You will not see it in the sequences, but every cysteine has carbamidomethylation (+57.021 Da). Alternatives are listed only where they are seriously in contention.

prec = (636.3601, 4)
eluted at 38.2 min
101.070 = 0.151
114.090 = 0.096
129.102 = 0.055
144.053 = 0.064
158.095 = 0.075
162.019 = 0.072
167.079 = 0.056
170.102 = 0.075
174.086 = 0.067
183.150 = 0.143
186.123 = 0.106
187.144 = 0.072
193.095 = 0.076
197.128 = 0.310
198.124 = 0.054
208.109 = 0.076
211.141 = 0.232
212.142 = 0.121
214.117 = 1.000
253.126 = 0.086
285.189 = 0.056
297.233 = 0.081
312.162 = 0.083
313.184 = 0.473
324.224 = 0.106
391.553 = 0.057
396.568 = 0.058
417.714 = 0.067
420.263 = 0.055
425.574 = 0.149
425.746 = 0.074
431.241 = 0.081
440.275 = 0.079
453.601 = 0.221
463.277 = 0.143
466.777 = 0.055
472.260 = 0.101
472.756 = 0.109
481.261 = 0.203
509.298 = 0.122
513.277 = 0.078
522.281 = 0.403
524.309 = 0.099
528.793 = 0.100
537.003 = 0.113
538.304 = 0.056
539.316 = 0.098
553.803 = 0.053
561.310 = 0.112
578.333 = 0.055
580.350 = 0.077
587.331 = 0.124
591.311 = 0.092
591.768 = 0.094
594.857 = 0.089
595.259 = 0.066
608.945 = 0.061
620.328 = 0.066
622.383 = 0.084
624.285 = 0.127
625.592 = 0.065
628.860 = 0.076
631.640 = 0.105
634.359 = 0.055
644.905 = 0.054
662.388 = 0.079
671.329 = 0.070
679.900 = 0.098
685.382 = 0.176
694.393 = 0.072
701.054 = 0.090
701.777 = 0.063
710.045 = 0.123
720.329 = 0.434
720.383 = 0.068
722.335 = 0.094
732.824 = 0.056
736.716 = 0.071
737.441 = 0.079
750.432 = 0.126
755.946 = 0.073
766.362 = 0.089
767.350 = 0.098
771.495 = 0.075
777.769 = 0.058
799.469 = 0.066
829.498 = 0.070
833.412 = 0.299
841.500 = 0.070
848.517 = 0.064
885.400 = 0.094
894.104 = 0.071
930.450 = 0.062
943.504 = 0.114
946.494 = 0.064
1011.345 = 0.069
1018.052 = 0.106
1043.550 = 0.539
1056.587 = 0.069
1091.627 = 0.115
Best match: VNVPVIGGHAGK[Carbamyl]TIIPLISQCTPK, 0.35
Observed mass: 2541.411 Da
Peak assignments:
253.126  y4^2+
720.329  y6
833.412  y7
946.494  y8
1043.550  y9
522.281  y9^2+
214.117  b2
313.184  b3
622.383  b6
391.553  b12^3+
750.432  b15^2+
129.102  y1-H2O
513.277  y9-H2O^2+
662.388  b7-NH3
685.382  b14-NH3^2+
186.123  a2
285.189  a3
324.224  internal-IIP
539.316  internal-PLISQ
561.310  internal-PVIGGH
101.070  imm. Q

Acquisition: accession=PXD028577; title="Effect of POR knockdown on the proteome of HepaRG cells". Sampled organism(s): Homo sapiens. Experimental condition: strain: HepaRG; material: differentiated HepaRG cells; genotype: vector control. Protein digestion was performed with trypsin. Data were collected on 6550 iFunnel Q-TOF LC/MS.